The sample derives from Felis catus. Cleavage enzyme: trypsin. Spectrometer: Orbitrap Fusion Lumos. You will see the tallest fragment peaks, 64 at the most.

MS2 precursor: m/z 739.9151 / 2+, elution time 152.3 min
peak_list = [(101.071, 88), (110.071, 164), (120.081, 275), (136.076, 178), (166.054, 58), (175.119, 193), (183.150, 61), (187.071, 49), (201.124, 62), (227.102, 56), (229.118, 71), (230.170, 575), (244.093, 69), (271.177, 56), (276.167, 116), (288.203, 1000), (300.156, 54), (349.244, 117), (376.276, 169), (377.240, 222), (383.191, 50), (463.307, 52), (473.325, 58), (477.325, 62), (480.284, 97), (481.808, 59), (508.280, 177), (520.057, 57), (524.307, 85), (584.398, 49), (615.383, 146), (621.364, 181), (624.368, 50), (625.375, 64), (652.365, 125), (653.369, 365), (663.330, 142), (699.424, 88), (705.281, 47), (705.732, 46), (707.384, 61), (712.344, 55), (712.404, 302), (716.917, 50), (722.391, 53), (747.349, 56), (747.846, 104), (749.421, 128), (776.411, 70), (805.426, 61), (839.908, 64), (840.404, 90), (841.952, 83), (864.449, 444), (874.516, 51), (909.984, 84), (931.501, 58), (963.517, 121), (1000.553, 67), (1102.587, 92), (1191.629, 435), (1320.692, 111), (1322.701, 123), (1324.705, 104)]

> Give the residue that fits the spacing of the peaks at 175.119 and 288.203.
The distance between the peaks is 113.084, which fits the residue mass of leucine or isoleucine (L/I), 113.084.

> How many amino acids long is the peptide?
Residue count: 10.

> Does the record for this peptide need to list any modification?
Yes, it has a TMT 6/10/11-plex tag on the N-terminus.

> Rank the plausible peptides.
  (tmt)-FMLQDVLDLR, probability 0.95
  (tmt)-FMLQDVIDLR, probability 0.05

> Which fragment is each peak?
101.071 = immonium Q, 120.081 = immonium F, 175.119 = y1+, 201.124 = int LD-CO, 229.118 = int LD, 230.170 = whole tag, 244.093 = int QD, 271.177 = y2-NH3+, 288.203 = y2+, 349.244 = a1+, 377.240 = b1+, 480.284 = a2+, 508.280 = b2+, 615.383 = y5+, 621.364 = b3+, 712.404 = y6-H2O+, 749.421 = b4+, 864.449 = b5+, 963.517 = b6+, 1102.587 = y9+, 1191.629 = b8+

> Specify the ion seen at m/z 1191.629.
The ion at m/z 1191.629 is b8+, corresponding to the first 8 residues (FMLQDVLD), charge 1+.

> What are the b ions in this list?
b1, b2, b3, b4, b5, b6 and b8.

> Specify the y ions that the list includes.
y1, y2, y5 and y9.